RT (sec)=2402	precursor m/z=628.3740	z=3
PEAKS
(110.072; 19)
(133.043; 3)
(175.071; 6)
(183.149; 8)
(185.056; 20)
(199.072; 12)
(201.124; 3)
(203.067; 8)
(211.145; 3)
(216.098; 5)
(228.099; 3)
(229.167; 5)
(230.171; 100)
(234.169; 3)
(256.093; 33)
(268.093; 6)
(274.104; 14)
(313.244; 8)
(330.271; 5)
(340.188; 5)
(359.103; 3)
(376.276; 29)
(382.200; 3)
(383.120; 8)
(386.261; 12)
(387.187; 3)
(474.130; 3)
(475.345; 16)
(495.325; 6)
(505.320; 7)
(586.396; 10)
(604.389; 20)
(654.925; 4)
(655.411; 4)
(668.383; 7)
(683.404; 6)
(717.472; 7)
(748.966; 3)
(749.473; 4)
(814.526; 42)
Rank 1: DSALSTHK(+229.16)PIEVK(+229.16), near certain
Calculated monoisotopic mass: 1882.0930 Da | Precursor error: +3.8 ppm | Explained intensity: 79% | Bond coverage: 10 of 12
Fragment annotation: 110.072 (imm H), 175.071 (a2), 183.149 (int PI-28), 185.056 (b2-18), 201.124 (int LS), 203.067 (b2), 211.145 (int PI), 230.171 (intact tag), 256.093 (b3-18), 274.104 (b3), 340.188 (int PIE), 376.276 (y1), 387.187 (b4), 475.345 (y2), 495.325 (int HK(+229.16)), 586.396 (y6^2+), 604.389 (y3), 654.925 (y7^2+), 683.404 (int STHK(+229.16)), 717.472 (y4), 748.966 (y9^2+), 749.473 (y9^2+ isotope), 814.526 (y5)

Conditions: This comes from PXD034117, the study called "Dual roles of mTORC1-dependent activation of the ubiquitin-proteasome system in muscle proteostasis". The sample was prepared from Mus musculus. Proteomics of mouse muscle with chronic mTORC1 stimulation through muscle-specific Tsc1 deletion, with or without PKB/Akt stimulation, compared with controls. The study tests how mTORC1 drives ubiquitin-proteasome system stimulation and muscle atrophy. Recorded for this sample: material: skeletal muscle. Peptides were produced with trypsin as the protease. What were the spectra measured on? Q Exactive HF.